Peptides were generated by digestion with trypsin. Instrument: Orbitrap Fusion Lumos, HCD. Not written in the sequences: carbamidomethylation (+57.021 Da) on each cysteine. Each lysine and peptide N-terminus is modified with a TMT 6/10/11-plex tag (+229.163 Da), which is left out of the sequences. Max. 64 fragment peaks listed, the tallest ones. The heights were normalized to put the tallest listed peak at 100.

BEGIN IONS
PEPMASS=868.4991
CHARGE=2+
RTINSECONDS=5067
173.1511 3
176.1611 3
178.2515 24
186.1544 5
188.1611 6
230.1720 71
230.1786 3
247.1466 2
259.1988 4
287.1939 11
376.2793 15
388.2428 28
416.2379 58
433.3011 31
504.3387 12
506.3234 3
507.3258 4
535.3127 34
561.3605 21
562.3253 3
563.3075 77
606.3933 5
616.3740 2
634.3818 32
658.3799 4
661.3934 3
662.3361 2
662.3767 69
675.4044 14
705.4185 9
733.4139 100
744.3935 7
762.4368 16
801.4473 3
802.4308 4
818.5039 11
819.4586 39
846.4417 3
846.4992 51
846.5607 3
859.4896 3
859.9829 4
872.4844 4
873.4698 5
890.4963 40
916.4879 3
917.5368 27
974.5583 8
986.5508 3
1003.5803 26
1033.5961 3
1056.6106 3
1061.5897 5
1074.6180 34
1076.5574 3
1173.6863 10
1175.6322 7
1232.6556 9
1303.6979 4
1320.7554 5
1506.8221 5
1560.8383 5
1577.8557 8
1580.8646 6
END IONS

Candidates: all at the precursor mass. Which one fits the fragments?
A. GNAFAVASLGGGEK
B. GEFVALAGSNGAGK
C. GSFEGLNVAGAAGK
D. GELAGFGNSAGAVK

B. b and y ions matched to peaks: 2 for A, 24 for B, 6 for C and 4 for D.

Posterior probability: 99%
Marked peaks: 733.4139 [b5]; 563.3075 [b3]; 230.1720 [intact tag]; 662.3767 [b4]; 416.2379 [b2]; 846.4992 [b6]; 890.4963 [y8]; 819.4586 [y7]; 1074.6180 [y10]; 535.3127 [a3]; 634.3818 [a4]; 433.3011 [y2]; 388.2428 [a2]; 917.5368 [b7]; 1003.5803 [y9]; 561.3605 [y4]; 762.4368 [y6]; 376.2793 [y1]; 675.4044 [y5]; 504.3387 [y3]; 818.5039 [a6]; 287.1939 [b1]; 1173.6863 [y11]; 705.4185 [a5]; 1232.6556 [b11]; 974.5583 [b8]; 1175.6322 [b10]; 1320.7554 [y12]; 1061.5897 [b9]; 873.4698 [y8-NH3]; 859.9829 [prec-NH3²⁺]; 658.3799 [y5-NH3]; 259.1988 [a1]; 1303.6979 [b12]; 802.4308 [y7-NH3]; 872.4844 [y8-H2O]; 1033.5961 [a9]; 1056.6106 [y10-H2O]; 986.5508 [y9-NH3]; 801.4473 [y7-H2O]; 859.4896 [prec-H2O²⁺]; 247.1466 [FV internal]